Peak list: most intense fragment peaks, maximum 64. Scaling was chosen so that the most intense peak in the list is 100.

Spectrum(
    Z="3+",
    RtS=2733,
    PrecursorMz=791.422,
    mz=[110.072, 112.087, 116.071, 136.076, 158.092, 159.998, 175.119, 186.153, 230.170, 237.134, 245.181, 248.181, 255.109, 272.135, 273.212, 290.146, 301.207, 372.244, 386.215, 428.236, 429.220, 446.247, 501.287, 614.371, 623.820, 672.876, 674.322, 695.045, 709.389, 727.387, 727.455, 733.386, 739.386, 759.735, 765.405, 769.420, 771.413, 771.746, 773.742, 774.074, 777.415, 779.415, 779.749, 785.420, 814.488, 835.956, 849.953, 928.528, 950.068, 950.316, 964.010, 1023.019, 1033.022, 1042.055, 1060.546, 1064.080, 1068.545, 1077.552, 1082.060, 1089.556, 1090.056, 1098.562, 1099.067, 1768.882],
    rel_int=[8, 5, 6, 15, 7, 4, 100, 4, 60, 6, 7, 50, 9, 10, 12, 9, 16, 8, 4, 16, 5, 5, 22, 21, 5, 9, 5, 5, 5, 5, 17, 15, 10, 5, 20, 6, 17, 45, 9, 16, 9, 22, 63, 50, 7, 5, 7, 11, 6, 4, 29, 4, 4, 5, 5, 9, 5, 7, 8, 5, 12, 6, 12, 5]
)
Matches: {"(tmt)-AAELLSNYPRPQEIDRDR": 0.99}
Mods: a TMT 6/10/11-plex tag on the N-terminus | Elemental formula: C99[13C]4H167N30[15N]O33 | Calculated monoisotopic mass: 2371.2447 Da | Matched intensity: 44% | Bonds covered: 12 of 17 | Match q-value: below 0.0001 | Source protein: Trigger factor (tig, Q935Z3) | Position in protein: 390-407 | Organism: Synechococcus elongatus
Fragment assignments: 175.12 = y1, 230.17 = intact tag, 964.01 = b15^2, 501.29 = b3, 614.37 = b4, 727.46 = b5, 428.24 = y3-18, 301.21 = b1, 136.08 = imm. Y, 273.21 = a1, 928.53 = b7, 272.14 = y2-18, 290.15 = y2, 672.88 = b10^2, 372.24 = b2, 814.49 = b6, 849.95 = b13^2, 158.09 = y1-17, 1042.06 = b16^2, 112.09 = imm. R-17, 446.25 = y3, 429.22 = y3-17

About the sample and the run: Taxon: Synechococcus elongatus PCC 7942 = FACHB-805. The sample: strain: PCC 7942; method: TMT labelling, nanoLC-MS/MS Q Exactive HF-X, HCD DDA; mixed conditions: uninduced, 2 h induced, 4 h induced degron system (3 replicates each). Proteins were proteolysed with trypsin.